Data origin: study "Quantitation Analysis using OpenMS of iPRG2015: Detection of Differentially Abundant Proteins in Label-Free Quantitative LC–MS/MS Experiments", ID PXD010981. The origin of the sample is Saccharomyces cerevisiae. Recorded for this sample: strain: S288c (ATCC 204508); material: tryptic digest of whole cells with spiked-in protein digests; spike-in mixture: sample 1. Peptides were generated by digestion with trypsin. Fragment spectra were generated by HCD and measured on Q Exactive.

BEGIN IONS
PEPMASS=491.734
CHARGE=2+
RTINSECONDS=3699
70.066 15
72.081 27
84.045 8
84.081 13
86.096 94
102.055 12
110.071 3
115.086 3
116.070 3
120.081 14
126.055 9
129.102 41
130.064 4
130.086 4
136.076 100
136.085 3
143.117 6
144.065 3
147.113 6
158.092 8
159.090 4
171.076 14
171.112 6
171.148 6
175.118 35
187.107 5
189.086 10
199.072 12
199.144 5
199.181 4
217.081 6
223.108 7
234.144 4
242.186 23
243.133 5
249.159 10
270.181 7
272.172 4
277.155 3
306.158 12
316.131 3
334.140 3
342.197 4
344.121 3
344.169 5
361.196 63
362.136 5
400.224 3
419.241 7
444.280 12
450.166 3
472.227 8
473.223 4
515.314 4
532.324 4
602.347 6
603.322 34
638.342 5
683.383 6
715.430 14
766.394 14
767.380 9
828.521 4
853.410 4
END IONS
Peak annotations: 175.118: y1 +R | 361.196: y2 +W | 603.322: y4 +LE | 766.394: y5 +Y | 853.410: y6 +S | 217.081: b2 +ES | 158.092: y1-NH3 | 344.169: y2-NH3 | 472.227: y3-H2O | 199.072: b2-H2O | 362.136: b3-H2O | 102.055: a1 | 189.086: a2 | 243.133: internal LE | 249.159: internal YL-CO | 277.155: internal YL | 84.045: imm. E-H2O | 86.096: imm. L/I | 136.076: imm. Y | 159.090: imm. W
Top hit: ESYLEWR
Confidence in the match: firm, 98%
Molecular formula: C45H63N11O14 | Calculated monoisotopic mass: 981.4556 Da | Bond coverage: 5 of 6 | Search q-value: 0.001 | Organism: Saccharomyces cerevisiae | Order taken from the database: L4-E5